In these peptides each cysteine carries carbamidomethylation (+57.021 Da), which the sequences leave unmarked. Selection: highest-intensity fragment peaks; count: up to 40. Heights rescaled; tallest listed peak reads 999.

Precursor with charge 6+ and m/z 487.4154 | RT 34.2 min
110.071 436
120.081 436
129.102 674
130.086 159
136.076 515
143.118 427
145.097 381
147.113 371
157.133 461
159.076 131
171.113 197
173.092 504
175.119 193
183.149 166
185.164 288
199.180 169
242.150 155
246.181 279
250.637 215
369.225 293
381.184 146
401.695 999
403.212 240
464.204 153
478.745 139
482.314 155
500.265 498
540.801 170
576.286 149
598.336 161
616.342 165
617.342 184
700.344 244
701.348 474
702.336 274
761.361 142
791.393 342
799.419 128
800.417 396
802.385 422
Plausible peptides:
* ALQSPEHHIDPIYEDRVYQKPPMR - 60%
Fragment annotation:
| m/z | ion |
|---|---|
| 110.07 | H immonium |
| 136.08 | Y immonium |
| 157.13 | a2 |
| 175.12 | y1 |
| 250.64 | y4^2 |
| 403.21 | y3 |
| 500.27 | y4 |
| 701.35 | y11-NH3^2 |
| 791.39 | y12^2 |

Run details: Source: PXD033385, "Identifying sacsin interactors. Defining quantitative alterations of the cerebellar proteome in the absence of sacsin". The study's record names Homo sapiens and Mus musculus. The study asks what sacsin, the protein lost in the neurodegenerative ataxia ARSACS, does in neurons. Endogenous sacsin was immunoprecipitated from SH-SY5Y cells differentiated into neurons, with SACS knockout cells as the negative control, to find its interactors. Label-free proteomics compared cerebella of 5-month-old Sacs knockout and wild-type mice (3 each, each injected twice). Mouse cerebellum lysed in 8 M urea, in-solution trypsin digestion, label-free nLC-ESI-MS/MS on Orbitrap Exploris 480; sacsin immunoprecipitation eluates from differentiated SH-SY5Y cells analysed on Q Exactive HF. Conditions of this sample: strain: C57BL/6; material: cerebellum; genotype: wild type; extract: whole tissue lysate (8 M urea); method: Orbitrap Exploris 480. The proteins underwent trypsin digestion. MS2 fragmentation method: HCD.